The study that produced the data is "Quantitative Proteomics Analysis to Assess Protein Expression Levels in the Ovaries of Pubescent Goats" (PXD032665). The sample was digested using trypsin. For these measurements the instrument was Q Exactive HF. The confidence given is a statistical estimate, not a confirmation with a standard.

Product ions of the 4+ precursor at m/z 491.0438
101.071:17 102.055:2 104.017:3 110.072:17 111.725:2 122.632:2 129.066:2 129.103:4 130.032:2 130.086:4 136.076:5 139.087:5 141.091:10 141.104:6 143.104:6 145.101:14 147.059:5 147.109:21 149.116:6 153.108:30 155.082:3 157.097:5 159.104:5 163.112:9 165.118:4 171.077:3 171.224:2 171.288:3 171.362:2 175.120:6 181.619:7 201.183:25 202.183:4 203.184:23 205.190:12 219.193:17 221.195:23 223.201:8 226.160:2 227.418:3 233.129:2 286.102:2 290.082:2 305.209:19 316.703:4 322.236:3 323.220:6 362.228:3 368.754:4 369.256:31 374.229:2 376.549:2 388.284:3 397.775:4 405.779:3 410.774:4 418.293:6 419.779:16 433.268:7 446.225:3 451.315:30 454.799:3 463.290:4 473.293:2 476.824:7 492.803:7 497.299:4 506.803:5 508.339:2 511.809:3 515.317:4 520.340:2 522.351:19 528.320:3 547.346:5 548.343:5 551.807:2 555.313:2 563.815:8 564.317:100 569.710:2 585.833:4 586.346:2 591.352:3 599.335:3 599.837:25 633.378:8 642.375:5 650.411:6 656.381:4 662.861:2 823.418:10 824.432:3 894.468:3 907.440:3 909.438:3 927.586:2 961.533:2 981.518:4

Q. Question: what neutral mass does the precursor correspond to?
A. The value is 1960.146 Da, the product of (m/z − 1.00728) and 4.

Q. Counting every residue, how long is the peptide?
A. Its length is 9 residues.

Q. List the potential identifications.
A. (itraq8)-K(itraq8)TC(pam)DALQAK(itraq8)
Match probability: 90%
Next best: n/a

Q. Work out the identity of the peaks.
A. y1 at 451.315, y1^2+ at 226.160, y2 at 522.351, y3 at 650.411, b1^2+ at 369.256, b2^2+ at 419.779, b3^2+ at 506.803, b4^2+ at 564.317, b5^2+ at 599.837, b6^2+ at 656.381, y3-NH3 at 633.378, b2-H2O^2+ at 410.774, b4-H2O^2+ at 555.313, Q immonium at 101.071, whole tag at 305.209

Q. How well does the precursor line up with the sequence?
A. m/z (calc) = 491.0459; error = -4.2 ppm.